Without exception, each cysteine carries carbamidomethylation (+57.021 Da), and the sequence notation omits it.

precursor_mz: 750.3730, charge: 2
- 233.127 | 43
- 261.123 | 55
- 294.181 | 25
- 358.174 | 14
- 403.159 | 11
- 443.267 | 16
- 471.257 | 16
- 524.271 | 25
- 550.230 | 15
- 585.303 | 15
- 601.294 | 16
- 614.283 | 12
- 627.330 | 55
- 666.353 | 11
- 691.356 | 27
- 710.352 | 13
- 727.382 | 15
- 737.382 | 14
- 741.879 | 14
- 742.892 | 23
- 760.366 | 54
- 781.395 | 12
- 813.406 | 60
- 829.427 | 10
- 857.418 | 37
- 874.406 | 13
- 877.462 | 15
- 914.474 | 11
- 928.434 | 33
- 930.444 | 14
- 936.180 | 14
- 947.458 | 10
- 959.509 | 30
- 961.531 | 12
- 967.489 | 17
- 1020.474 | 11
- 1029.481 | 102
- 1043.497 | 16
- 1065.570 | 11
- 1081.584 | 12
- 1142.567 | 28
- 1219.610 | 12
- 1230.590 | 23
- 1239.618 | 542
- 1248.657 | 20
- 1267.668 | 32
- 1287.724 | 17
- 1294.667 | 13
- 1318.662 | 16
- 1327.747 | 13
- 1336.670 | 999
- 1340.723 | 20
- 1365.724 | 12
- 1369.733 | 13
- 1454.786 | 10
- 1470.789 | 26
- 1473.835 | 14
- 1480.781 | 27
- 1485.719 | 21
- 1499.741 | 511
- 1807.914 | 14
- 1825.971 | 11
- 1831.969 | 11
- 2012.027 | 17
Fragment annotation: 294.181 = y2+, 627.330 = y4+, 813.406 = y5+, 928.434 = y6+, 1029.481 = y7+, 1142.567 = y8+, 1239.618 = y9+, 1336.670 = y10+, 261.123 = b2+, 358.174 = b3+, 471.257 = b4+, 1020.474 = b8+, 1318.662 = y10-H2O+, 233.127 = a2+, 443.267 = a4+, 1499.741 = parent+, 403.159 = internal-TDW, 524.271 = internal-PPITD, 550.230 = internal-TDWF, 710.352 = internal-PPITDW, 760.366 = internal-PITDWF
Likeliest peptide: YPPITDWFWFK
Confidence: very high, 99%
Not ruled out: -
Modifications: none | Calculated monoisotopic mass: 1498.7285 Da | Intensity explained: 79% | Bonds covered: 9 of 10 | Source protein: Basigin (Bsg, P18572) | Protein positions: 248-258 | Measured neutral mass: 1498.731 Da | Specificity: one end was not made by the enzyme

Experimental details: The material is from Mus musculus. Proximity-biotinylated lysates (1 mg) digested with LysC/trypsin; biotinylated peptides enriched with anti-biotin antibody beads; C18 Stage tips; nanoElute C18 90 min gradient; timsTOF Pro positive mode PASEF. Recorded for this sample: treatment: proximity-dependent biotinylation of Lima1 interactors; extract: anti-biotin antibody enrichment of biotinylated peptides. The digestion used trypsin. Analysis was carried out on timsTOF Pro. Fragment peaks have been charge-reduced to 1+ wherever their charge could be determined.